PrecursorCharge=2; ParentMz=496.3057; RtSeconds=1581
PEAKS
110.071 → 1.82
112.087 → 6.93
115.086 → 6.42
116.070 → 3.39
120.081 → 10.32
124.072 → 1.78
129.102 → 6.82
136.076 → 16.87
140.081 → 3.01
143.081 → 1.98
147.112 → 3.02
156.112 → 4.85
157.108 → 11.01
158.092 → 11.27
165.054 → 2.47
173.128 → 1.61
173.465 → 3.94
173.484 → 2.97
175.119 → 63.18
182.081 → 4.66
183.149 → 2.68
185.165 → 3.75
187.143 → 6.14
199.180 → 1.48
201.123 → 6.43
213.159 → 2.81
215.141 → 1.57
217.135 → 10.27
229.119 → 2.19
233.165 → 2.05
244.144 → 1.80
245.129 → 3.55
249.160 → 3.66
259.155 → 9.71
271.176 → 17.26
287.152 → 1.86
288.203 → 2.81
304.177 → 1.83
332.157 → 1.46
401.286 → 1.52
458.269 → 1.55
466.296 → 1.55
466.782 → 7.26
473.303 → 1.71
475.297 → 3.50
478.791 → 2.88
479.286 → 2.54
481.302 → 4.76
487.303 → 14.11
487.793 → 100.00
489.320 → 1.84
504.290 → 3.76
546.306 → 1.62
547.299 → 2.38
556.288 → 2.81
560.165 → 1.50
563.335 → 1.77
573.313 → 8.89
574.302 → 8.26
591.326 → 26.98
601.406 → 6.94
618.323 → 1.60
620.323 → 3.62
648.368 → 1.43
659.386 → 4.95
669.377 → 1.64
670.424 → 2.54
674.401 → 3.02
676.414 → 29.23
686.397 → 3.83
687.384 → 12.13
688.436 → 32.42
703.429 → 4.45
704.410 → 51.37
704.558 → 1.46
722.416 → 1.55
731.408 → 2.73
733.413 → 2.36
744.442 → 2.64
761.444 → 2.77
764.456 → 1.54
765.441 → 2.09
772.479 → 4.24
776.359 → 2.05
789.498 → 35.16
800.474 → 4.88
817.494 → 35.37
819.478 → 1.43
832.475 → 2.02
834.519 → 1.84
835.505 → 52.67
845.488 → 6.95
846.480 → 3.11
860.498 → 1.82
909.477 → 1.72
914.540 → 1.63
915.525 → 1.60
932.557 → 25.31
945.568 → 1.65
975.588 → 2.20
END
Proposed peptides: {"RFSLSILR": 0.99}
PTMs: none
Calculated mass: 990.5974 Da
Matched intensity: 69%
Source protein: Cytochrome P450 2E1 (Cyp2e1, Q05421)
Position in protein: 127-134
Protein's organism: Mus musculus
Order not shown by the fragments: none
Explained peaks: 112.087: immonium R-NH3, 120.081: immonium F, 157.108: y1-H2O, 158.092: y1-NH3, 173.128: SL-CO internal, 175.119: y1, 201.123: SL internal, 271.176: y2-NH3, 287.152: b2-NH3, 288.203: y2, 304.177: b2, 401.286: y3, 487.303: prec-H2O²⁺, 487.793: prec-NH3²⁺, 504.290: b4, 573.313: b5-H2O, 574.302: b5-NH3, 591.326: b5, 601.406: y5, 670.424: y6-H2O, 676.414: a6, 686.397: b6-H2O, 687.384: b6-NH3, 688.436: y6, 704.410: b6, 789.498: a7, 800.474: b7-NH3, 817.494: b7, 835.505: y7

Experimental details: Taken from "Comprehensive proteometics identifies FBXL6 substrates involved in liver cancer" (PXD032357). Organism of origin: Mus musculus. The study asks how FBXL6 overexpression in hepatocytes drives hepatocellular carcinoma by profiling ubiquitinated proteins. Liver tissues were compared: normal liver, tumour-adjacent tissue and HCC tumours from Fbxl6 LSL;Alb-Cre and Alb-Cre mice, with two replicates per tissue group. Experimental condition: material: liver tissue; health: normal tissue. The protein sample was treated with trypsin for digestion. Spectra were recorded on Orbitrap Fusion using HCD fragmentation.